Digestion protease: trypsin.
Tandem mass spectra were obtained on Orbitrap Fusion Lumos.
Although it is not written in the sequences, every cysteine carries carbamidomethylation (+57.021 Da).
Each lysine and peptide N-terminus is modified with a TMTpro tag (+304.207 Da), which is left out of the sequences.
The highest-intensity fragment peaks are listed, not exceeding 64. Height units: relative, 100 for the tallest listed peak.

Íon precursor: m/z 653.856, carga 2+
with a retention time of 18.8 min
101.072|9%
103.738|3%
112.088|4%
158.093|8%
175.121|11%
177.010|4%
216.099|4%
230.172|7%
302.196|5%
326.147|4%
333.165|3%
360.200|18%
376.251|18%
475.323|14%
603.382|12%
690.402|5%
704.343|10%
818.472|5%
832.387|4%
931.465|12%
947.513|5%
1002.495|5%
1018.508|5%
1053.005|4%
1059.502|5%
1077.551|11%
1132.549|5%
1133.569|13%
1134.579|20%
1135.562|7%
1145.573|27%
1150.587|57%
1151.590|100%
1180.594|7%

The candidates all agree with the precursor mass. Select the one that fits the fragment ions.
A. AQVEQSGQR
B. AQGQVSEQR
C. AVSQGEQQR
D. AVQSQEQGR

The peptide is AVQSQEQGR (D).

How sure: near certain, 99%
Ions assigned: 101.072 = immonium Q | 112.088 = immonium R-NH3 | 158.093 = y1-NH3 | 175.121 = y1 | 360.200 = y3 | 376.251 = b1 | 475.323 = b2 | 603.382 = b3 | 690.402 = b4 | 704.343 = y6 | 818.472 = b5 | 832.387 = y7 | 931.465 = y8 | 947.513 = b6